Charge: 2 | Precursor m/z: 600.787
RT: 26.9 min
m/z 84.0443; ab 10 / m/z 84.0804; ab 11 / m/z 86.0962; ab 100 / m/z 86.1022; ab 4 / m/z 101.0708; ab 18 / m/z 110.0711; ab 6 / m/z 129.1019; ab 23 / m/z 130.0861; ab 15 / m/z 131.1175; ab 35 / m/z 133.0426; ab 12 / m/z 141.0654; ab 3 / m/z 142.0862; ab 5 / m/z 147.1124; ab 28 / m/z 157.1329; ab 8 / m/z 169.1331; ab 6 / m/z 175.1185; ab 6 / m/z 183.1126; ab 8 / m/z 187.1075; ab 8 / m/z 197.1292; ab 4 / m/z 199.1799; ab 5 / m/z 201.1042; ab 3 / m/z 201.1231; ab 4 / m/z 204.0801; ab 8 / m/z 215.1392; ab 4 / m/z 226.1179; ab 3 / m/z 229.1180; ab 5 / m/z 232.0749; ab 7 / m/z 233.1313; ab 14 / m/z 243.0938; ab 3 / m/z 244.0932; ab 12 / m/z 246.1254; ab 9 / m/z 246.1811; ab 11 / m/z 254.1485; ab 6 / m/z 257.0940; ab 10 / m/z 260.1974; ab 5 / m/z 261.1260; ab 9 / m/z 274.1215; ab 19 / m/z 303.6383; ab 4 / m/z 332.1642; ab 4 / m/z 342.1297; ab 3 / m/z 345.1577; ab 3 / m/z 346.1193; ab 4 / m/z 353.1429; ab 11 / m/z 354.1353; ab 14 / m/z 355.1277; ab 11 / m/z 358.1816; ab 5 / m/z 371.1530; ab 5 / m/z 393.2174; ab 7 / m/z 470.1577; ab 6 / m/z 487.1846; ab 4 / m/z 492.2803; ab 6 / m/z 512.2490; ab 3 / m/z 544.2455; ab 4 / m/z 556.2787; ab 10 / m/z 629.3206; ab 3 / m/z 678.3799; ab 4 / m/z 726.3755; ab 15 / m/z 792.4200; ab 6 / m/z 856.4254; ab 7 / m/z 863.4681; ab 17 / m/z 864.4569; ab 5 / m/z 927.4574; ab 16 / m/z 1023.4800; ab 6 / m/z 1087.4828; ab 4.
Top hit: IC[Carbamidomethyl]ANK[Carboxymethyl]YM[Oxidation]VK - leaning
Annotation: y1 147.11; y2 246.18; y3 393.22; y4 556.28; y6 856.43; y7 927.46; y8 1087.48; y8^2 544.25; b2 274.12; b3 345.16; y1-18 129.10; y1-17 130.09; y4-64 492.28; y5-64 678.38; y6-64 792.42; y8-64^2 512.25; a2 246.13; int C[Carbamidomethyl]AN 346.12; Imm-K-17 84.08; Imm-L/I 86.10; Imm-C(cam) 133.04

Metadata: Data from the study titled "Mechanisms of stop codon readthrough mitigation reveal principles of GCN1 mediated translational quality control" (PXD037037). Species listed for the study: Caenorhabditis elegans and Homo sapiens. The enzyme used for digestion was trypsin. The fragmentation method was HCD, and the measurements were made on Q Exactive HF.